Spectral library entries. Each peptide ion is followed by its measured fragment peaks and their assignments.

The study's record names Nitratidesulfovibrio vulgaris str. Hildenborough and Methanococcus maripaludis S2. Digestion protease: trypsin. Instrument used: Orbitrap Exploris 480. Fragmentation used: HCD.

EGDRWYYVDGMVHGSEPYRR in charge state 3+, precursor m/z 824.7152
110.072;16.31 = immonium H
175.120;30.51 = y1
296.173;12.02 = y4²⁺
432.724;3.64 = y7²⁺
458.201;7.29 = b4
492.735;7.48 = y8-NH3²⁺
501.251;18.30 = y8²⁺
550.782;5.77 = y9²⁺
591.339;13.26 = y4
621.264;6.04 = b10²⁺
636.306;7.05 = y11-NH3²⁺
644.817;86.72 = y11²⁺
702.328;5.32 = y12²⁺
724.349;21.04 = y17³⁺
751.865;4.62 = y13²⁺
772.685;5.64
781.701;27.51 = y19³⁺
804.693;4.80
804.856;4.01 = b13²⁺
807.401;5.19
810.709;4.11
813.035;9.49
818.717;50.23 = precursor-H2O³⁺
819.043;100.00 = precursor-NH3³⁺
833.392;9.76 = y14²⁺
847.410;8.00 = y7-NH3
864.436;9.59 = y7
914.932;12.11 = y15²⁺
941.399;9.13 = b16²⁺
984.475;5.13 = y8-NH3
1001.497;5.65 = y8
1007.978;12.27 = y16²⁺
1149.512;20.73 = b19²⁺
1158.508;8.52
1184.505;39.40 = b9
1241.530;5.07 = b10
1372.571;5.69 = b11
1443.633;4.74 = a12
1471.634;9.61 = b12
1472.663;7.47
Assignment confidence: near certain

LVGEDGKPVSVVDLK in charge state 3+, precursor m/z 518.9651
129.102;54.74 = y1-H2O
130.087;5.61 = y1-NH3
147.113;15.81 = y1
159.077;5.40 = internal GE-CO
173.129;12.87
185.165;100.00 = a2
186.124;20.32 = internal GK
187.072;9.64 = internal GE
201.124;4.61
213.160;23.62 = b2
260.197;38.65 = y2
283.141;10.47
301.152;12.32 = internal DGK
302.099;4.97 = internal GED
359.121;4.71 = internal GEDG
375.223;8.14 = y3
428.762;5.28 = y8²⁺
469.202;7.75
474.290;8.20 = y4
487.215;9.27
521.322;6.82 = y10²⁺
578.833;8.13 = y11²⁺
586.283;5.95
597.326;12.70 = internal PVSVVD
660.394;16.64 = y6
662.858;3.81 = y13-H2O²⁺
671.866;82.03 = y13²⁺
683.329;6.42
710.411;3.85
721.399;26.42 = y14²⁺
759.467;5.00 = y7
837.400;14.32
856.515;96.04 = y8
869.440;6.26
897.467;3.98
968.514;4.36
1041.631;3.85 = y10
1083.536;20.52
1182.608;4.46
1196.629;4.62
Assignment confidence: near certain